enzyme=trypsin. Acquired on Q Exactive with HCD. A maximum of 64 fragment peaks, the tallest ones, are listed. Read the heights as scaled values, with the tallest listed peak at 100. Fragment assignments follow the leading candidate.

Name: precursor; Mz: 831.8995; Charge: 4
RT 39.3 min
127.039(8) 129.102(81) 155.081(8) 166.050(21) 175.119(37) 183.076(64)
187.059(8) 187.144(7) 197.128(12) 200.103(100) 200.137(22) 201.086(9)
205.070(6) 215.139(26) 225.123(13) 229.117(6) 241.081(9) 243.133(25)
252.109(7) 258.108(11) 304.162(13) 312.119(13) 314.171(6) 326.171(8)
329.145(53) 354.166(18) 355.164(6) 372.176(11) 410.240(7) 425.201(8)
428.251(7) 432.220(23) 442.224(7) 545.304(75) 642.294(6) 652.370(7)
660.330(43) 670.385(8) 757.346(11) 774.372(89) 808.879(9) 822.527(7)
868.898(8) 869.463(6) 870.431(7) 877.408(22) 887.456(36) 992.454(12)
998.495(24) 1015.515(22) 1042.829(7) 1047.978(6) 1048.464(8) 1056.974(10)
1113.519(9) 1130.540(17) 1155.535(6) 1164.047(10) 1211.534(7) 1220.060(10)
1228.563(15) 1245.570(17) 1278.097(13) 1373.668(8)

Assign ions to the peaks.
175.119 y1; 304.162 y2; 432.220 y3; 545.304 y4; 660.330 y5; 774.372 y6; 887.456 y7; 1015.515 y8; 1130.540 y9; 1245.570 y10; 1373.668 y11; 808.879 y13^2; 877.408 y14^2; 992.454 y16^2; 1056.974 y17^2; 1113.519 y18^2; 1164.047 y19^2; 1228.563 y20^2; 1278.097 y21^2; 200.103 b2; 329.145 b3; 1155.535 b20^2; 757.346 y6-17; 870.431 y7-17; 998.495 y8-17; 868.898 y14-17^2; 1047.978 y17-18^2; 1048.464 y17-17^2; 183.076 b2-17; 312.119 b3-17; 425.201 b4-17; 187.144 internal-TL-28; 197.128 internal-TL-18; 201.086 internal-EA; 215.139 internal-TL; 225.123 internal-EL-18; 229.117 internal-VE; 243.133 internal-EL; 252.109 internal-HN; 258.108 internal-QE; 314.171 internal-LEA; 354.166 internal-ELE-18; 372.176 internal-ELE; 428.251 internal-EAKV

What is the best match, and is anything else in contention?
1. AQELEAKVETLETEHNEKDDQLNDLQER, probability 99%

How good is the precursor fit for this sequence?
A theoretical m/z of 831.9011 puts the error at -1.9 ppm.

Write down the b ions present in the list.
b2, b3 and b20.

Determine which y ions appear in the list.
y1, y2, y3, y4, y5, y6, y7, y8, y9, y10, y11, y13, y14, y16, y17, y18, y19, y20 and y21.

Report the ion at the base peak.
Assignment for m/z 200.103: b2, i.e. the first 2 residues (AQ), charge 1+.